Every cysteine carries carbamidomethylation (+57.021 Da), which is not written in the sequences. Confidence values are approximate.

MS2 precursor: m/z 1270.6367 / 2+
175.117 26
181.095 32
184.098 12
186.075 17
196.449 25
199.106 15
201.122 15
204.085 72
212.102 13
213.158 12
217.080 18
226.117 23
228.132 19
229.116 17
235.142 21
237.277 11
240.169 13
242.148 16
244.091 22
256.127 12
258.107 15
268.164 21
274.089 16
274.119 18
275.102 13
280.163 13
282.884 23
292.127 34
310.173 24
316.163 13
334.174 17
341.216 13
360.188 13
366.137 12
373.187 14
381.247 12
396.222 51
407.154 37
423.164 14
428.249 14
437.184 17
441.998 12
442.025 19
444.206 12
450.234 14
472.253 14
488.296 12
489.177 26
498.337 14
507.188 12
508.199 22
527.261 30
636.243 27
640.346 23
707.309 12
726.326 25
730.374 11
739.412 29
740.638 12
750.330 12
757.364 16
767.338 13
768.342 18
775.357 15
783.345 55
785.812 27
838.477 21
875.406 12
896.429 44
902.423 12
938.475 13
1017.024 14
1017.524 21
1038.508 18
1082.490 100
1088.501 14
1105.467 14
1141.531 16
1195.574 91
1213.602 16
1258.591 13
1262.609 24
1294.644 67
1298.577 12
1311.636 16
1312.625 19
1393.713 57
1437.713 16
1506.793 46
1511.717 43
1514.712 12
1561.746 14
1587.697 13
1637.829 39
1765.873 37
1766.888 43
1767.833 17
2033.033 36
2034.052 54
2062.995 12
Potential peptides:
1. YQDTPGIQMIVVLGEIGGTEEYK, probability 99%
PTMs: none
Elemental formula: C113H178N26O38S
Error: +2.8 ppm
Bonds covered: 14 of 22
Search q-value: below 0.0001
Protein: ATP-citrate synthase (ACLY, A0A671Y249)
Protein's organism: Sparus aurata
Measured neutral mass: 2539.259 Da
Labelled peaks: 228.132 int. IGG | 256.127 int. TPG | 268.164 int. PGI | 274.119 b2-H2O | 275.102 b2-NH3 | 292.127 b2 | 310.173 y2 | 373.187 int. IQM | 396.222 int. PGIQ | 407.154 b3 | 472.253 int. QMIV | 508.199 b4 | 527.261 int. PGIQM | 640.346 int. PGIQMI | 726.326 y6 | 775.357 b7 | 783.345 y7 | 896.429 y8 | 1017.024 y19(2+) | 1017.524 y19(2+) M+1 | 1082.490 y10 | 1195.574 y11 | 1294.644 y12 | 1393.713 y13 | 1506.793 y14 | 1637.829 y15 | 1765.873 y16 | 1766.888 y16 M+1 | 2033.033 y19 | 2034.052 y19 M+1

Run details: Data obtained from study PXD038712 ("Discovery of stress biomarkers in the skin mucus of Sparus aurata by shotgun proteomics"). The sample material stems from Sparus aurata. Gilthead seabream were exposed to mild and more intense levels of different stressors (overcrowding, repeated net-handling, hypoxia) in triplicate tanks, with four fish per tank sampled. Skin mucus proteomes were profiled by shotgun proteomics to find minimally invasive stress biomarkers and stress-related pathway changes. Conditions of this sample: material: skin mucus; treatment: hypoxia. The digest was prepared with trypsin. The instrument was Q Exactive.